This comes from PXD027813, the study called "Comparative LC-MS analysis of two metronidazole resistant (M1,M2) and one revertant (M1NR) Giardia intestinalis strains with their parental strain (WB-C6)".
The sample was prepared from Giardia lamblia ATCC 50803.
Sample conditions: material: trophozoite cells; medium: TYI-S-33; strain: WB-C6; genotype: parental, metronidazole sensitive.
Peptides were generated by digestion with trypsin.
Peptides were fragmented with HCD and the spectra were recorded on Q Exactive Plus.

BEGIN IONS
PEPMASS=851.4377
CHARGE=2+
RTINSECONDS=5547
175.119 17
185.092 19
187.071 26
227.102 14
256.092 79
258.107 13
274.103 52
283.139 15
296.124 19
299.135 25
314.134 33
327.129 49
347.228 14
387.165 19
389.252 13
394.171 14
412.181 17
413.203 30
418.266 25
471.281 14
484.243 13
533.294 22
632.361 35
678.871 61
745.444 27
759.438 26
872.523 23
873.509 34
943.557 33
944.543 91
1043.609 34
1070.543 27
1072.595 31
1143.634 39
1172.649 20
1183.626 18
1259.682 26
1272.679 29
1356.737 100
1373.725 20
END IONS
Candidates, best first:
1. EAGATEAEAIQEILTR | secure, 99%
Modifications: none
Formula: C71H120N20O28
Calculated mass: 1700.8581 Da
Explained intensity: 21%
Bonds covered: 10 of 15
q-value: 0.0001
Organism: Giardia intestinalis
Observed mass: 1700.861 Da
Order not shown by the fragments: E1-G3, Q11-I13, L14-T15
Annotation: 175.119 y1, 258.107 b3, 389.252 y3, 412.181 b5-H2O, 759.438 y6, 872.523 y7, 943.557 y8, 1072.595 y9, 1143.634 y10, 1272.679 y11, 1373.725 y12
Another precursor seems to contribute: ADSAPSEVAQIVDASLK (2+, m/z 850.94): 187.071 b2, 274.103 b3, 347.228 y3, 418.266 y4, 533.294 y5, 632.361 y6, 745.444 y7, 873.509 y8, 944.543 y9, 1043.609 y10, 1172.649 y11, 1259.682 y12, 1356.737 y13